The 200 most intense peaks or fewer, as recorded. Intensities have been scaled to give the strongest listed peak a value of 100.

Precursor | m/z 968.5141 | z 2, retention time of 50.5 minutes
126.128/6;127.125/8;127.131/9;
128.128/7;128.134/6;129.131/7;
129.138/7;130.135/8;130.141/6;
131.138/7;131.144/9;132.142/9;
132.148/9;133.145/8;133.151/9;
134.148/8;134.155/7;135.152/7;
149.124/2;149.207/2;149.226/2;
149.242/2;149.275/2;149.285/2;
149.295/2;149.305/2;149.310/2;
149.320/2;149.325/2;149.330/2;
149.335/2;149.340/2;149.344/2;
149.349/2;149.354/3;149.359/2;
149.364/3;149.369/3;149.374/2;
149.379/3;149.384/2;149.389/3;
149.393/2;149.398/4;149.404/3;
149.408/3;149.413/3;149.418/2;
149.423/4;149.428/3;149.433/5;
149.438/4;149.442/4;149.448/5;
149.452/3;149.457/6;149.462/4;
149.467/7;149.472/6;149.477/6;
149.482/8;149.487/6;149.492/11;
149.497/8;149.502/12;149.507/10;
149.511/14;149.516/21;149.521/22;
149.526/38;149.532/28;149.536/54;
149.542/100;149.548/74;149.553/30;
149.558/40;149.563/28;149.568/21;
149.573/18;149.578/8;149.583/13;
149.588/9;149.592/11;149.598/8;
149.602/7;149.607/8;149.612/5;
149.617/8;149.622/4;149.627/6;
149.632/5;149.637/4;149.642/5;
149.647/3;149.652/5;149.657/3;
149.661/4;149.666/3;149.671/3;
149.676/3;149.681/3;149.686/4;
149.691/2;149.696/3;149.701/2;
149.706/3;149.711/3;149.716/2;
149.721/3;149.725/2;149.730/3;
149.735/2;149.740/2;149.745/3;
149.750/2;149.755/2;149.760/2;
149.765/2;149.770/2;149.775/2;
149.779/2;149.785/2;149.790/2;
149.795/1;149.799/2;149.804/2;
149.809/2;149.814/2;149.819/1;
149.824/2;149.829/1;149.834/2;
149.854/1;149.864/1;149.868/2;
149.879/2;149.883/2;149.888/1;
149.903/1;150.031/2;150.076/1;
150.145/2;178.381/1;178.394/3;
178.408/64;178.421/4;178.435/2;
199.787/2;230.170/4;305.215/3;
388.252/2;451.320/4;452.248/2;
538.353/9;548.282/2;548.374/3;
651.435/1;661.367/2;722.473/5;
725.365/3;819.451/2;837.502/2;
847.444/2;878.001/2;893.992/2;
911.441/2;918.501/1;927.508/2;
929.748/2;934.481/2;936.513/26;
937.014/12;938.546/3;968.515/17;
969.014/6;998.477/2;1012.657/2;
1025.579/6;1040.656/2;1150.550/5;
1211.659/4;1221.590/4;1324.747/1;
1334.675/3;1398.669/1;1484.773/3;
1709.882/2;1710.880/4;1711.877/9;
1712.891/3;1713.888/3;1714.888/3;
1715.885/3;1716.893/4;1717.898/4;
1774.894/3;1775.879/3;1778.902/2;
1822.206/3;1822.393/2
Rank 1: [TMTpro]-M[Oxidation]C[Carbamidomethyl]LWSTDAISK[TMTpro] - 90%
Modified residues: a TMTpro tag on the N-terminus, oxidation on M1, carbamidomethylation on C2 and a TMTpro tag on K11; Chemical formula: C72[13C]14H140N16[15N]4O25S2; Theoretical neutral mass: 1935.0091 Da; Precursor mass error: +2.3 ppm; Backbone bonds with an ion: 10 of 10; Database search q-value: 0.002; From protein: Hsp90 co-chaperone Cdc37-like 1 (CDC37L1, Q7L3B6); Measured neutral mass: 1935.014 Da
Fragment assignments:
tag reporter	126.128
tag reporter	127.125
tag reporter	127.131
tag reporter	128.128
tag reporter	128.134
tag reporter	129.131
tag reporter	129.138
tag reporter	130.135
tag reporter	130.141
tag reporter	131.138
tag reporter	131.144
tag reporter	132.142
tag reporter	132.148
tag reporter	133.145
tag reporter	133.151
tag reporter	134.148
tag reporter	134.155
tag reporter	135.152
tag ion	305.215
y1+	451.320
b1+	452.248
y2+	538.353
b2-CH4SO+	548.282
y3+	651.435
b3-CH4SO+	661.367
y4+	722.473
b3+	725.365
y5+	837.502
b4-CH4SO+	847.444
b4+	911.441
b5-CH4SO+	934.481
precursor-CH4SO++	936.513
precursor-CH4SO++ isotope	937.014
y6+	938.546
precursor++	968.515
precursor++ isotope	969.014
b5+	998.477
y7+	1025.579
b7-CH4SO+	1150.550
y8+	1211.659
b8-CH4SO+	1221.590
y9+	1324.747
b9-CH4SO+	1334.675
b9+	1398.669
y10+	1484.773

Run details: Organism: Homo sapiens. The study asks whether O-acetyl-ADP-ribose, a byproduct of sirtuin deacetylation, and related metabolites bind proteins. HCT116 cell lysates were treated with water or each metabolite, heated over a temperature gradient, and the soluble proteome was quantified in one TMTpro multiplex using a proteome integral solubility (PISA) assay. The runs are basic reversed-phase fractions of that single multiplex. Experimental condition: strain: HCT116; material: cell lysate; extract: soluble fraction after 48-58 °C heat gradient; multiplexed treatments: water control, O-acetyl-ADP-ribose, ADP-ribose, nicotinamide, NAD, AMP (1 mM each). For digestion, trypsin was used. For these measurements the instrument was Orbitrap Fusion Lumos and fragmentation was done by HCD.